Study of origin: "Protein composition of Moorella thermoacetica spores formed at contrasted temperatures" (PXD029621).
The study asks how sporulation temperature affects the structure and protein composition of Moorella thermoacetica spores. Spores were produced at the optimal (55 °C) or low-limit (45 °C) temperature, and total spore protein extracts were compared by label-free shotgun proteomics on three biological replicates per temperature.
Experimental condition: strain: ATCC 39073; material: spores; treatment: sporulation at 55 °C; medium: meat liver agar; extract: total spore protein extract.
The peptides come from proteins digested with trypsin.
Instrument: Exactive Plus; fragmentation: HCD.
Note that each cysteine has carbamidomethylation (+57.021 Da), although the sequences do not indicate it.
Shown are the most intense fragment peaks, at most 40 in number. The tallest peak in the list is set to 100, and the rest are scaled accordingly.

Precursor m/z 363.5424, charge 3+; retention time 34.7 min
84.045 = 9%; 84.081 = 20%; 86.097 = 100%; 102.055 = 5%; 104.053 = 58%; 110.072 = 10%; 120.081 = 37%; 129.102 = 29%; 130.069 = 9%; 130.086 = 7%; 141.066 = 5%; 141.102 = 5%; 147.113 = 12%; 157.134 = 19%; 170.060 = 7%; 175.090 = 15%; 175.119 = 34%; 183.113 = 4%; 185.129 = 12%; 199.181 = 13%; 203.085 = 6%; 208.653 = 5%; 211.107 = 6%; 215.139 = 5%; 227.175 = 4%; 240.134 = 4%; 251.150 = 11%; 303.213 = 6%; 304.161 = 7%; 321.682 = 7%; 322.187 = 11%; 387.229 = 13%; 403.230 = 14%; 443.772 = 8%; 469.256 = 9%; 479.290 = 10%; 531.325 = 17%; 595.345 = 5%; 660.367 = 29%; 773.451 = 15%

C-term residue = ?
R, arginine.

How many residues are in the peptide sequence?
9 residues.

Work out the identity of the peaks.
* 86.097 = imm L/I
* 104.053 = imm M
* 175.119 = y1
* 660.367 = y5
* 84.081 = imm K-NH3
* 157.134 = int. AL-CO
* 531.325 = y4
* 175.090 = a2
* 773.451 = y6
* 403.230 = y3
* 387.229 = y6++
* 199.181 = int. LI-CO
* 185.129 = int. AL
* 479.290 = y8++
* 84.045 = imm E-H2O
* 443.772 = y7++
* 321.682 = y5-H2O++
* 304.161 = y2
* 203.085 = b2
* 102.055 = imm E
* 227.175 = int. LI

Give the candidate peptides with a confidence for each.
* MALIEKVER (confident)

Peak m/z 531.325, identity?
The peak at m/z 531.325 is the ion y4, which here means the last 4 residues (KVER), charge 1+.

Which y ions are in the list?
y1, y2, y3, y4, y5, y6, y7 and y8.

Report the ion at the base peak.
m/z 86.097 is labelled imm L/I, which refers to the immonium ion of leucine or isoleucine.